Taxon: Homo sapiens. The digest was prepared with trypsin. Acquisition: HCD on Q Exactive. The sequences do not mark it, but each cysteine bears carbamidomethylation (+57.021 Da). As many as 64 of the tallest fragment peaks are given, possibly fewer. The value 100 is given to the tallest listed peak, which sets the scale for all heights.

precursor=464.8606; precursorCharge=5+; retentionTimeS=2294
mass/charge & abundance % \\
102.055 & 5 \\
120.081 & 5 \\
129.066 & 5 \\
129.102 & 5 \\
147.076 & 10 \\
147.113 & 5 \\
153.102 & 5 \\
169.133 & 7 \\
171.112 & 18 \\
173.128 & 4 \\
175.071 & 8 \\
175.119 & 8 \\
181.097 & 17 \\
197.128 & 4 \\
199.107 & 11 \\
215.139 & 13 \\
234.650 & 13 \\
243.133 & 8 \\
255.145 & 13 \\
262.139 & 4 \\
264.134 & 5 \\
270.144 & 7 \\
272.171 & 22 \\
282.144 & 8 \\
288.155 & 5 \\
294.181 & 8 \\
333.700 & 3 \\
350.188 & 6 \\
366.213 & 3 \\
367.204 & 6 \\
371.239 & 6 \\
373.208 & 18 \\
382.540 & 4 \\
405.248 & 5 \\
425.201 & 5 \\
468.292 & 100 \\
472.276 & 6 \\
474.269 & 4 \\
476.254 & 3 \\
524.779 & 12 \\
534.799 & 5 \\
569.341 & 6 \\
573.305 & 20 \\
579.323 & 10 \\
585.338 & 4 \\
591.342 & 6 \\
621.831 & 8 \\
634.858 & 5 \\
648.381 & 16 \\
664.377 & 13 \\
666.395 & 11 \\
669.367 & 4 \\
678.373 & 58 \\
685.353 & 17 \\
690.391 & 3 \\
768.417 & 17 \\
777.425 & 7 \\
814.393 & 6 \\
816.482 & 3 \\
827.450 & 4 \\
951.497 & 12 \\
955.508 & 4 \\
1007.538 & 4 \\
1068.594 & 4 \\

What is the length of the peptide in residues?
Residues: 21.

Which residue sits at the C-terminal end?
It is arginine (R).

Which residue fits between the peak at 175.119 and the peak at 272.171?
With a residue mass of 97.053, proline (P) matches the gap of 97.052.

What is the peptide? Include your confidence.
1. SSILQHERPPPLPTTPTPVPR [0.99]

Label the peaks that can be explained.
102.06 imm. E, 147.08 a2, 169.13 int. PV-CO, 171.11 int. PT-CO, 175.07 b2, 175.12 y1, 181.10 int. PT-H2O, 197.13 int. PV, 199.11 int. PT, 234.65 y4(2+), 255.15 y2-NH3, 270.14 b3-H2O, 272.17 y2, 288.16 b3, 294.18 int. PVP, 333.70 y6(2+), 350.19 b9(3+), 371.24 y3, 382.54 b10(3+), 405.25 int. PPPL, 468.29 y4, 474.27 y9-H2O(2+), 476.25 b8(2+), 524.78 b9(2+), 569.34 y5, 573.31 b10(2+), 621.83 b11(2+), 648.38 y6-H2O, 666.40 y6, 669.37 b12-H2O(2+), 678.37 b12(2+), 768.42 b14-H2O(2+), 777.43 b14(2+), 951.50 b8

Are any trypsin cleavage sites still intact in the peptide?
No site was missed.